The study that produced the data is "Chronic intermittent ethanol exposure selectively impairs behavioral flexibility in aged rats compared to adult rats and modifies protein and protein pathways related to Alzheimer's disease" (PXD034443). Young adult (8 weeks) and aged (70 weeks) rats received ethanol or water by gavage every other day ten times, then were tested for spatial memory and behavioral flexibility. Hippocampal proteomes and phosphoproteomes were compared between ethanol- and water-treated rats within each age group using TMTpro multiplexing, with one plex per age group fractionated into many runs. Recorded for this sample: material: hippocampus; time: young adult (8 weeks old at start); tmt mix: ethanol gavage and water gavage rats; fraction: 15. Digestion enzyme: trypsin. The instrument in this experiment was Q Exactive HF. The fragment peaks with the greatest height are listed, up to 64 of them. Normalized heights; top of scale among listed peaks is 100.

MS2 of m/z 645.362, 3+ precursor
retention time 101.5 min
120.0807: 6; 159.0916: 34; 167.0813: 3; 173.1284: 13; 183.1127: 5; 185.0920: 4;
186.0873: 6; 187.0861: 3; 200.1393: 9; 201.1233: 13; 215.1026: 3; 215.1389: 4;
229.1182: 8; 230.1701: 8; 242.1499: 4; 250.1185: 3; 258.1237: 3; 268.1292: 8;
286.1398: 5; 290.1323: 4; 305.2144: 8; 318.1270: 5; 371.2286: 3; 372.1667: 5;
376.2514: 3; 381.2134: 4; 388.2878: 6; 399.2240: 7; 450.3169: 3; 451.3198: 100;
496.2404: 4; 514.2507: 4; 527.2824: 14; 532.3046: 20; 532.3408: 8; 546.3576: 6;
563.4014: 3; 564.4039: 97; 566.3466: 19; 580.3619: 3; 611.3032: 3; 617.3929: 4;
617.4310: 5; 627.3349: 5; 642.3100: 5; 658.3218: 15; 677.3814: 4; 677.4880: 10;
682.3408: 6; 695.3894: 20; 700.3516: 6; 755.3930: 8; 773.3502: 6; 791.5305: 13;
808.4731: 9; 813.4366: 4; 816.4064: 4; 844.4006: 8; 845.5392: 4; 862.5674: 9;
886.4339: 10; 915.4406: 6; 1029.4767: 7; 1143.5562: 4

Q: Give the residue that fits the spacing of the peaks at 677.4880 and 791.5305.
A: That is a gap of 114.0425, so it matches asparagine (N) (residue mass 114.0429).

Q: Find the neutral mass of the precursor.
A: 1933.064 Da; that is (m/z − 1.00728) times 3.

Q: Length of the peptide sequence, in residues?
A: The peptide has 14 residues.

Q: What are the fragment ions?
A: 451.3198 y1+ +K(tmtpro), 564.4039 y2+ +L, 677.4880 y3+ +I, 791.5305 y4+ +N, 862.5674 y5+ +A, 229.1182 b2+ +ID, 514.2507 b5+ +PST, 627.3349 b6+ +L, 755.3930 b7+ +Q, 886.4339 b8+ +M, 1143.5562 b10+ +WA, 845.5392 y5-NH3+, 496.2404 b5-H2O+, 201.1233 a2+, 167.0813 internal-PS-H2O, 185.0920 internal-PS, 186.0873 internal-AN, 215.1389 internal-TL, 242.1499 internal-LQ, 258.1237 internal-WA, 268.1292 internal-PST-H2O, 286.1398 internal-PST, 290.1323 internal-MW-CO, 318.1270 internal-MW, 372.1667 internal-WAN, 399.2240 internal-PSTL, 527.2824 internal-PSTLQ, 658.3218 internal-PSTLQM, 159.0916 W immonium, 305.2144 whole tag

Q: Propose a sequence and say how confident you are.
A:
  IDPSTLQMWANILK(tmtpro) (confident, 99%)

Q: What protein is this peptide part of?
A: UDP-N-acetylglucosamine--peptide N-acetylglucosaminyltransferase 110 kDa subunit (Ogt, A6IQC5), residues 853 to 866.